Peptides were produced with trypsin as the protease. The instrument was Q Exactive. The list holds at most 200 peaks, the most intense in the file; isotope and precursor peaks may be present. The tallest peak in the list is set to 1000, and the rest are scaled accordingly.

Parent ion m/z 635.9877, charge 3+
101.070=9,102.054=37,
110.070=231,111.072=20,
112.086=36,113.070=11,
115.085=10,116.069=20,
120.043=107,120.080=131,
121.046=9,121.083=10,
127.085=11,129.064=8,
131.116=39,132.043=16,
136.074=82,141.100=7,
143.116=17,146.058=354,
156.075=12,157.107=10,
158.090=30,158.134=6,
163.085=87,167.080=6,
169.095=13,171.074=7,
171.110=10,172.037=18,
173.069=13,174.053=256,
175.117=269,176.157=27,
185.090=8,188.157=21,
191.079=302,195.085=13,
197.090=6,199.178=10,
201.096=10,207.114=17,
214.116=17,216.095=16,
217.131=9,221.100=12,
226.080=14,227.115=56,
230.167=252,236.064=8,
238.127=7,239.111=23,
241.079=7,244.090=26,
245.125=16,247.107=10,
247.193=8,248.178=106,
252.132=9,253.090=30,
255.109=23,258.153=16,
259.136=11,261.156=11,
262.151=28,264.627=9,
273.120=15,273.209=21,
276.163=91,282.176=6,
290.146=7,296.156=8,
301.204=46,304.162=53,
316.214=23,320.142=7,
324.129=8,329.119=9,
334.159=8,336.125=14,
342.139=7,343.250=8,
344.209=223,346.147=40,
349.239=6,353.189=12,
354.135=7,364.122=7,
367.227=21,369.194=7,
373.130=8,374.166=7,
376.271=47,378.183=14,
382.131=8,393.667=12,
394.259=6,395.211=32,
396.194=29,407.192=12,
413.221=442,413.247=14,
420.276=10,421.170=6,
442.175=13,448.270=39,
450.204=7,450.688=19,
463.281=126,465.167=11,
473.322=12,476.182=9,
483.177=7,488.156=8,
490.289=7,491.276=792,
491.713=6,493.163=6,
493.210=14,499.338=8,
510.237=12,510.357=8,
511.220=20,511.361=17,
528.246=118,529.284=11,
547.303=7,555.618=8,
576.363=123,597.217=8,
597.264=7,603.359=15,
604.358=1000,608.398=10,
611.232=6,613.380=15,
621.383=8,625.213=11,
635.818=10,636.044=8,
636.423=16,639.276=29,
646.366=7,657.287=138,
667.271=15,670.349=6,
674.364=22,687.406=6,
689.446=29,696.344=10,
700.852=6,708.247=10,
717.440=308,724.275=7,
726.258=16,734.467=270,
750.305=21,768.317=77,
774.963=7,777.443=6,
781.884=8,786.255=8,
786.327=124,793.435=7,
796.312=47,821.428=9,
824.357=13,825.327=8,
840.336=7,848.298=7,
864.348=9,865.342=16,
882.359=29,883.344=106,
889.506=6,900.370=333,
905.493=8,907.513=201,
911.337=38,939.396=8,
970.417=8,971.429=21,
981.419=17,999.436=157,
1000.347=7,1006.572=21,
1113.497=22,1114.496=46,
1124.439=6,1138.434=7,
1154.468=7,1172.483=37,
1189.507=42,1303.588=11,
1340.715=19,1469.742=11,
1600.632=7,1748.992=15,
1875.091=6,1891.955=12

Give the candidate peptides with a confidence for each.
{"[+229.1629]-NFLIW[+3.9949]VNEEDHTR": "90%"}

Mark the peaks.
175.117 is y1, 276.163 is y2, 413.221 is y3, 207.114 is y3^2+, 528.246 is y4, 264.627 is y4^2+, 657.287 is y5, 786.327 is y6, 393.667 is y6^2+, 900.370 is y7, 450.688 is y7^2+, 999.436 is y8, 1189.507 is y9, 344.209 is b1, 491.276 is b2, 604.358 is b3, 717.440 is b4, 907.513 is b5, 1006.572 is b6, 157.107 is y1-18, 158.090 is y1-17, 258.153 is y2-18, 259.136 is y2-17, 395.211 is y3-18, 396.194 is y3-17, 510.237 is y4-18, 511.220 is y4-17, 639.276 is y5-18, 320.142 is y5-18^2+, 768.317 is y6-18, 882.359 is y7-18, 883.344 is y7-17, 442.175 is y7-17^2+, 981.419 is y8-18, 491.713 is y8-17^2+, 1172.483 is y9-17, 889.506 is b5-18, 316.214 is a1, 463.281 is a2, 576.363 is a3, 689.446 is a4, 214.116 is int. VN, 216.095 is int. NE-28, 221.100 is int. HT-18, 226.080 is int. NE-18, 239.111 is int. HT, 244.090 is int. NE, 253.090 is int. DH, 261.156 is int. FL, 262.151 is int. W[+3.9949]V-28, 290.146 is int. W[+3.9949]V, 304.162 is int. IW[+3.9949], 336.125 is int. DHT-18, 354.135 is int. DHT, 364.122 is int. EDH-18, 373.130 is int. NEE, 382.131 is int. EDH, 483.177 is int. EDHT, 488.156 is int. NEED, 102.054 is Imm-E, 110.070 is Imm-H, 112.086 is Imm-R-17, 120.080 is Imm-F, 230.167 is tag ion, 111.072 is Imm-H isotope, 121.083 is Imm-F isotope

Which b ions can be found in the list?
b1, b2, b3, b4, b5 and b6.

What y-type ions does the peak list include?
y1, y2, y3, y4, y5, y6, y7, y8 and y9.

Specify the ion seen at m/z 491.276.
m/z 491.276 is labelled b2, which refers to the first 2 residues (NF), charge 1+.